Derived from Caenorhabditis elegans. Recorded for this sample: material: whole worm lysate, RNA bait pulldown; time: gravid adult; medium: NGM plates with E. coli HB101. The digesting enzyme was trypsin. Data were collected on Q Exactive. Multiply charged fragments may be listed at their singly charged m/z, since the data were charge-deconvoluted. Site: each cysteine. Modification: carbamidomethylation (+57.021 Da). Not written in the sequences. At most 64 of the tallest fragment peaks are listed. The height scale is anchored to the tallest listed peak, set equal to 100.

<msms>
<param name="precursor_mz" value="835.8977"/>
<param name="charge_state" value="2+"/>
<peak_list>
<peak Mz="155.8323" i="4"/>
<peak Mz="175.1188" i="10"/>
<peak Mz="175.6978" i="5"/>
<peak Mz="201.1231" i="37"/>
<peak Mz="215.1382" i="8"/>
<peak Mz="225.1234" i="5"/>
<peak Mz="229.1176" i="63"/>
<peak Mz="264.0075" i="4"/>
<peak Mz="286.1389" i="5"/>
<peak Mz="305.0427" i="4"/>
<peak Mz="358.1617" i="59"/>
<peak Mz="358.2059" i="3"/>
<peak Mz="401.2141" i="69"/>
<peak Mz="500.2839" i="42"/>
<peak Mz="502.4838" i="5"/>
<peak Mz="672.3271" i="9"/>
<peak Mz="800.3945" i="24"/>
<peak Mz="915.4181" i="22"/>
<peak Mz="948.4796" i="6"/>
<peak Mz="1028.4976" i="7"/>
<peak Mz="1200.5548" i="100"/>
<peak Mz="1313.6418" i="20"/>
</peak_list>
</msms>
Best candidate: VEEIGDLDQGDVPER
Match probability: 0.99
Elemental formula: C69H111N19O29
Calculated mass: 1669.7795 Da
Mass error: +0.8 ppm
Intensity explained: 91%
Protein: Eukaryotic translation initiation factor 3 subunit A (egl-45, P34339)
Position in protein: 113-127
Observed mass: 1669.781 Da
Residues the ladder does not order: V1-E2, G5-D6, G10-D11, P13-E14
Identified fragments: {"175.1188": "y1", "401.2141": "y3", "500.2839": "y4", "672.3271": "y6", "800.3945": "y7", "915.4181": "y8", "1028.4976": "y9", "1200.5548": "y11", "1313.6418": "y12", "229.1176": "b2", "358.1617": "b3", "201.1231": "a2", "286.1389": "int(IGD)"}